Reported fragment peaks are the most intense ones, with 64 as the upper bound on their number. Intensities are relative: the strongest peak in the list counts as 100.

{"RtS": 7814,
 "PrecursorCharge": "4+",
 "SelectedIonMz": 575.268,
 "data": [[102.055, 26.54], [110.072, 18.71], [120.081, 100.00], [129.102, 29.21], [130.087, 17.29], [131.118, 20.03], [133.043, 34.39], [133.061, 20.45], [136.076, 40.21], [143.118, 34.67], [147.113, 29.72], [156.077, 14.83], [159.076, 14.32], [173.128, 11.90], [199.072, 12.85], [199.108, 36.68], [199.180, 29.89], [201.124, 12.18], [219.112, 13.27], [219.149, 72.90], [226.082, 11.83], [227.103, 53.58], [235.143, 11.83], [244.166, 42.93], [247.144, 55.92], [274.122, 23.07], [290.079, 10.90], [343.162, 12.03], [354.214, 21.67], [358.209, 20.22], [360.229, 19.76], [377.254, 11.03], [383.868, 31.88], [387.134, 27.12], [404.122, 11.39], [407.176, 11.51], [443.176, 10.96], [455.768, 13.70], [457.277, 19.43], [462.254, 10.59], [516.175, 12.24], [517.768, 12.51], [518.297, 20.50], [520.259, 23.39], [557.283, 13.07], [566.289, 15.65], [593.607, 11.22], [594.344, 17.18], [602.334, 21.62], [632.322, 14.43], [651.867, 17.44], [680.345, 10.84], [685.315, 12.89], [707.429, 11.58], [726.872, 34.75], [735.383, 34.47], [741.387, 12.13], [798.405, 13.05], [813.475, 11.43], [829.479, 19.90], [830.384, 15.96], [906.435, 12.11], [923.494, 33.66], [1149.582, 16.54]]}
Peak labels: [(102.06, "immonium E"), (110.07, "immonium H"), (120.08, "immonium F"), (129.10, "y1-H2O+"), (130.09, "y1-NH3+"), (133.04, "immonium C(cam)"), (147.11, "y1+"), (199.11, "internal PE-CO"), (219.15, "a2+"), (227.10, "internal PE"), (244.17, "y2+"), (247.14, "b2+"), (274.12, "internal LC[+57.0215]"), (290.08, "internal EC[+57.0215]"), (354.21, "y6++"), (358.21, "y3+"), (360.23, "b3+"), (383.87, "y10+++"), (387.13, "internal C[+57.0215]PE"), (404.12, "internal C[+57.0215]EN"), (443.18, "internal PETD"), (457.28, "y4+"), (462.25, "y8++"), (516.18, "internal PEC[+57.0215]E"), (517.77, "y9-H2O++"), (520.26, "b4+"), (566.29, "y10-H2O++"), (593.61, "y15+++"), (632.32, "y11++"), (923.49, "y8+"), (1149.58, "y10+")]
Suggested sequence: FVLC[+57.0215]PEC[+57.0215]ENPETDLHVNPK (confidence 99%)
Mods: carbamidomethylation on C4 and carbamidomethylation on C7 | Calculated monoisotopic mass: 2297.0457 Da | Backbone bonds with an ion: 11 of 18 | Protein's organism: Homo sapiens

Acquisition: Sample: Homo sapiens. Recorded for this sample: material: colorectal tissue, microdissected cells (FFPE); clinical group: adenoma. Protease used: trypsin. Precursors were fragmented using HCD.